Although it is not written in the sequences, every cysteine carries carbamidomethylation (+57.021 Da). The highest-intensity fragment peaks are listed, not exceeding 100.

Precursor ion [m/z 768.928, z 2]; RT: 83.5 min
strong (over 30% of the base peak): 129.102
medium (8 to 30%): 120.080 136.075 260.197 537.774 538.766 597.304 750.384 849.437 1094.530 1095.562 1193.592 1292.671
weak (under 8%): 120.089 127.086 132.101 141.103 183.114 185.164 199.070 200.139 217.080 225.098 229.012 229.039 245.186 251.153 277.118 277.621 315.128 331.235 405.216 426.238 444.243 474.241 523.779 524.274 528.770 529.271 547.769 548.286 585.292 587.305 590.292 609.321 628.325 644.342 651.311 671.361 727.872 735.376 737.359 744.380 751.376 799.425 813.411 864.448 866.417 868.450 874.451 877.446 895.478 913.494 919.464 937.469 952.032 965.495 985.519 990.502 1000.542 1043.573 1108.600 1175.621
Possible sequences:
#1 KDVTPPPETEVVLI, probability 99%
PTMs: none; Chemical formula: C70H117N15O23; Calculated monoisotopic mass: 1535.8447 Da; Cleavages seen: 7 of 13; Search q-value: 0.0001; Source protein: Microtubule-associated protein 4 (MAP4, P27816); Protein positions: 518-531; Observed mass: 1535.841 Da; Order not fixed by the main ion series: K1-T4, P5-E8
Interpreted peaks: {"132.101": "y1", "245.186": "y2", "444.243": "b4", "864.448": "b8", "965.495": "b9", "1094.530": "b10", "547.769": "b10²⁺", "1193.592": "b11", "597.304": "b11²⁺", "1292.671": "b12", "426.238": "b4-H2O", "524.274": "b5-NH3", "474.241": "b9-H2O²⁺", "538.766": "b10-H2O²⁺"}

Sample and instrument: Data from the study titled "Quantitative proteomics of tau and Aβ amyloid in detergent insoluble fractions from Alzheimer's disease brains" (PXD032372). Taxonomy: Homo sapiens. Sample conditions: material: frontal cortex; clinical group: Alzheimer's disease. Digestion was done with Lys-N. MS instrument: Orbitrap Eclipse | fragmentation: HCD.